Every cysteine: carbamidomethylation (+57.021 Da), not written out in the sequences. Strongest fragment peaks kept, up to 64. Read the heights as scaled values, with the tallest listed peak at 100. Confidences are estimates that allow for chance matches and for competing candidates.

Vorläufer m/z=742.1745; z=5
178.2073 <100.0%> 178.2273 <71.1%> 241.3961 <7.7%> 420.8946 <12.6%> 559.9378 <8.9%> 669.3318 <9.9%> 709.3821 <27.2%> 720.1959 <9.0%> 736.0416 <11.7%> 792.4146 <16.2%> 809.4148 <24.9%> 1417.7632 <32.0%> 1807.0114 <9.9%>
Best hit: HKSDVEIPATVTAFSFEDDTVPLSPLK[GG]YMAQR
P(correct): 0.60
Precursor neutral mass: 3705.836 Da
Peak labels: 1417.7632 -> y11, 709.3821 -> y11^2, 809.4148 -> b7, 792.4146 -> b15^2

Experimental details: The analysed material came from Homo sapiens. Protein cleavage by trypsin. The instrument was Orbitrap Fusion Lumos, and the fragmentation method was HCD.